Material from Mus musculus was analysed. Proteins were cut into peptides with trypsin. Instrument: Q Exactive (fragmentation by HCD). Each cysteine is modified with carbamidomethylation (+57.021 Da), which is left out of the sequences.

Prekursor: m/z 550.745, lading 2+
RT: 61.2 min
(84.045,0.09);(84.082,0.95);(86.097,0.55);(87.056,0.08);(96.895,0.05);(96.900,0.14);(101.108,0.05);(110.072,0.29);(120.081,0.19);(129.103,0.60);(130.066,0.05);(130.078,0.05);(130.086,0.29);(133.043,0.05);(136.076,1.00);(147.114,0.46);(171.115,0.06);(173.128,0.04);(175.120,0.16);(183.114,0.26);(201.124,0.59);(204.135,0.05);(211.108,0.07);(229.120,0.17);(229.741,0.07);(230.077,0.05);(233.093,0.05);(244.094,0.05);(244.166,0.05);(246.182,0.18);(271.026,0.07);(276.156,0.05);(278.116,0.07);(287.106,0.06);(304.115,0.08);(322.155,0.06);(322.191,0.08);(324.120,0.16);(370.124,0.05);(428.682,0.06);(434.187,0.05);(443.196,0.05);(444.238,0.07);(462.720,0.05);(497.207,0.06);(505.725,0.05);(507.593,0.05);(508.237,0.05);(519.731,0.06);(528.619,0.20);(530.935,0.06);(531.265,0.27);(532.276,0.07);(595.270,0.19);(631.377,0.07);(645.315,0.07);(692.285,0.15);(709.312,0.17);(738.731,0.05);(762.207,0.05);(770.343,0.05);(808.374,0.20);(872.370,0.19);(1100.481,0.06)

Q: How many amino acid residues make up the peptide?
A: 8 residues long.

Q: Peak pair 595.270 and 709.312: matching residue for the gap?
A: Gap of 114.042 observed, consistent with residue mass 114.043 for asparagine (N).

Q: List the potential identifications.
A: EVYNSWM(ox)R
Match confidence: 99%
Also possible: none

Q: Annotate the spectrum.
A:
- 84.045: imm E-H2O
- 87.056: imm N
- 136.076: imm Y
- 175.120: y1
- 201.124: a2
- 211.108: b2-H2O
- 229.120: b2
- 322.155: y2
- 444.238: y3-CH4SO
- 508.237: y3
- 595.270: y4
- 645.315: y5-CH4SO
- 692.285: y5-NH3
- 709.312: y5
- 808.374: y6-CH4SO
- 872.370: y6
- 1100.481: precursor